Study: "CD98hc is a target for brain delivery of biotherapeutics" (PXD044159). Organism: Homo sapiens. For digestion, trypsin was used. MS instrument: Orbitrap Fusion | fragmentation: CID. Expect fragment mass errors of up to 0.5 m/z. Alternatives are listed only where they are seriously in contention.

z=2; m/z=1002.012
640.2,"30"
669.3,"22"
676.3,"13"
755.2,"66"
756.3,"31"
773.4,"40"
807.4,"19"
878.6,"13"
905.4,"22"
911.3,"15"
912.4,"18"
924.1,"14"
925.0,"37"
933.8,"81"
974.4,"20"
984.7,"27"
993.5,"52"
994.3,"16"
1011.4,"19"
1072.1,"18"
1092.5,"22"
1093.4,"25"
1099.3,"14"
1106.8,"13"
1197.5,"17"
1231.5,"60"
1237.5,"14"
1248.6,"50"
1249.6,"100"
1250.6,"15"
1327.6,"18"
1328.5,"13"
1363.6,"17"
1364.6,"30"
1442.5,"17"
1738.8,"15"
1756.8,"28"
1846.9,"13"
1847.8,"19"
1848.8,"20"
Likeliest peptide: (tmt)-HGTDDGVVWMNWK(tmt)
Confidence in the match: 0.99
Calculated monoisotopic mass: 2002.0137 Da; Share of listed intensity explained: 27%; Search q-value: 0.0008; Protein's organism: Homo sapiens; Residues the ladder does not order: H1-D4, G6-V7, V8-W9, N11-K13
Peaks accounted for: 755.2 b5; 1248.6 y8; 756.3 b5 isotope; 640.2 b4; 1092.5 y6; 807.4 y4; 1327.6 b10; 1363.6 y9; 911.3 b7; 1328.5 b10 isotope; 676.3 y3